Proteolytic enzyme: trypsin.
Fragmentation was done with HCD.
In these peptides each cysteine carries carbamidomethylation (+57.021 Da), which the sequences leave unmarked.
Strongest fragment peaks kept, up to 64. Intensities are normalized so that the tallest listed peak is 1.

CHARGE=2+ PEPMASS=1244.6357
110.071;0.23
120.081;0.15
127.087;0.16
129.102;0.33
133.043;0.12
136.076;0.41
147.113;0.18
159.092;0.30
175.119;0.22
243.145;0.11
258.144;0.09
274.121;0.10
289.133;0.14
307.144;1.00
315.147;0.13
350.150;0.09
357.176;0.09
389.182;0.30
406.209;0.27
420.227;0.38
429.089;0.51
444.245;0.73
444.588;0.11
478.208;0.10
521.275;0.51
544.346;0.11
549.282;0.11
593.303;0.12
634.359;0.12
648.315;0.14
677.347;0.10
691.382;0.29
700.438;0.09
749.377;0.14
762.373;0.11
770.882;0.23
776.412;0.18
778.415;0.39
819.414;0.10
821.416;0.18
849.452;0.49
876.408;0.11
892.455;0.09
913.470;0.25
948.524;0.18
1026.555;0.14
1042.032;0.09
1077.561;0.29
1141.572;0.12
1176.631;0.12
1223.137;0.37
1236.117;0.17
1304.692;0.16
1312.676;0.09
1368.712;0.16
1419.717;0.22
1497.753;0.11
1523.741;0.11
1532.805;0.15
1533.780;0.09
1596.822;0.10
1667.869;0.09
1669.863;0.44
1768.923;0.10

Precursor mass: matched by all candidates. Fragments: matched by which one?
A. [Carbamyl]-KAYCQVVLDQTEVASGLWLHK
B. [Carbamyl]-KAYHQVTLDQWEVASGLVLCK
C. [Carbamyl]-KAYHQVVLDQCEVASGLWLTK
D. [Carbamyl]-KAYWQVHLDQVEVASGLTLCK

D. Matched b and y ions per candidate: 6 for A, 7 for B, 4 for C and 21 for D.

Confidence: very strong, 98%
Fragment assignments:
147.113  y1
307.144  y2
420.227  y3
521.275  y4
634.359  y5
691.382  y6
778.415  y7
849.452  y8
948.524  y9
1077.561  y10
1176.631  y11
1304.692  y12
1419.717  y13
1532.805  y14
1669.863  y15
1768.923  y16
1042.032  y18++
243.145  b2
406.209  b3
819.414  b6
770.882  b12++
129.102  y1-H2O
289.133  y2-H2O
389.182  b3-NH3
648.315  b10-NH3++
1523.741  b12-NH3
762.373  b12-NH3++
1236.117  precursor-NH3++
258.144  internal VAS
274.121  internal LC
315.147  internal WQ
350.150  internal YW
357.176  internal LDQ
478.208  internal YWQ
110.071  H immonium
133.043  C(cam) immonium
136.076  Y immonium
159.092  W immonium